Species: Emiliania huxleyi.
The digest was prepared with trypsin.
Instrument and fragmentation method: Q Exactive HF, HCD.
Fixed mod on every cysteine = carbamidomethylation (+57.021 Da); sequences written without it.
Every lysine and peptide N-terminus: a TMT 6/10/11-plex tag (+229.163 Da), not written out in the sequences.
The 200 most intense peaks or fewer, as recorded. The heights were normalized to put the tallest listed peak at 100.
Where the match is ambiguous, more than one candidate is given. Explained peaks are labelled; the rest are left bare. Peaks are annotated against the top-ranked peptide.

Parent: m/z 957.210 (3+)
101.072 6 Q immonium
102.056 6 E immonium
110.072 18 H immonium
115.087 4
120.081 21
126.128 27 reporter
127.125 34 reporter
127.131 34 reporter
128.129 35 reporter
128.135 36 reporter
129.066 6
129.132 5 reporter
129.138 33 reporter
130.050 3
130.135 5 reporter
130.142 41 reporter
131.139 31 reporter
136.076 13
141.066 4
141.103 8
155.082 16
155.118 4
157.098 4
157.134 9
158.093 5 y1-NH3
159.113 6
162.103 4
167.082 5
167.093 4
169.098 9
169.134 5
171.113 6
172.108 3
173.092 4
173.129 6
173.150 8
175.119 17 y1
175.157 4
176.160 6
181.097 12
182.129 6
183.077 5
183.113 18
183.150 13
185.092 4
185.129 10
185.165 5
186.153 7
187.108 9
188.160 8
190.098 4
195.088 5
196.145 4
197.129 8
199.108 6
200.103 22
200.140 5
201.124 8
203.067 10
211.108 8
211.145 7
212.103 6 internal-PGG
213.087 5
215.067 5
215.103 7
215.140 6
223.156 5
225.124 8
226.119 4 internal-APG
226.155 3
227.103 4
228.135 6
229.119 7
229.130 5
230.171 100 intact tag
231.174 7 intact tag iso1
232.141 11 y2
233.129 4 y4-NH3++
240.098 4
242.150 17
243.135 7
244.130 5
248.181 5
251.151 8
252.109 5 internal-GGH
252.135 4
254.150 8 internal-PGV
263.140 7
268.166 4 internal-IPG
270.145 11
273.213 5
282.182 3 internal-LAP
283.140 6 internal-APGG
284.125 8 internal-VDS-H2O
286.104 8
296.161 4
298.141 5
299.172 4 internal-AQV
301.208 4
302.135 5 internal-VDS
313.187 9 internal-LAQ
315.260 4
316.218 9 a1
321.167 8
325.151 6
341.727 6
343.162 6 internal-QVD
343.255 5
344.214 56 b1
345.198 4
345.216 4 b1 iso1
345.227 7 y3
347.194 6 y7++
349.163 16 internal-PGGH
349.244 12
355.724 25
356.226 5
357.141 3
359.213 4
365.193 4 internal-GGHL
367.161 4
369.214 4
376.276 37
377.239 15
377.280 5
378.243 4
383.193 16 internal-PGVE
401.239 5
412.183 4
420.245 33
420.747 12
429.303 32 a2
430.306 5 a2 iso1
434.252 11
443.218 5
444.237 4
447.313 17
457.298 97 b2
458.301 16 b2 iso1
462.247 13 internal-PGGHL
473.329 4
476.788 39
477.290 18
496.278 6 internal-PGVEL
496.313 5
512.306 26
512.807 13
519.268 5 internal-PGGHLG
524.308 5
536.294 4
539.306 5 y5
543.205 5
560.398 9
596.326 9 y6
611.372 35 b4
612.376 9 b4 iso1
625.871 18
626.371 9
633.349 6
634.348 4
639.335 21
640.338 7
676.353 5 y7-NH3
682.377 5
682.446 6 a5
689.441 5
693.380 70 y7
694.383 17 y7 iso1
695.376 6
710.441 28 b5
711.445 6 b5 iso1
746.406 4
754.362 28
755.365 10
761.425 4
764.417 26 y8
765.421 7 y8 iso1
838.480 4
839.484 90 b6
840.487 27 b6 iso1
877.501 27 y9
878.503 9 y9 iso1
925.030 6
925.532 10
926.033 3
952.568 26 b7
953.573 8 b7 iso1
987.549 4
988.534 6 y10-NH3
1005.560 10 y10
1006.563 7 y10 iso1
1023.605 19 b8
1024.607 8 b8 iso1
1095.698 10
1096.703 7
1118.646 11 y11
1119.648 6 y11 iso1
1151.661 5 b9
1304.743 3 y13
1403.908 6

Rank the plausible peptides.
1. NIPGVELAQVDSLSVLQLAPGGHLGR 0.99

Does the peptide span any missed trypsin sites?
Missed cleavages: none.

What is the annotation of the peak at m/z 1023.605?
The ion observed at m/z 1023.605 is b8. It represents the first 8 residues (NIPGVELA), charge 1+.

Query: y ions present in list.
y1, y2, y3, y5, y6, y7, y8, y9, y10, y11 and y13.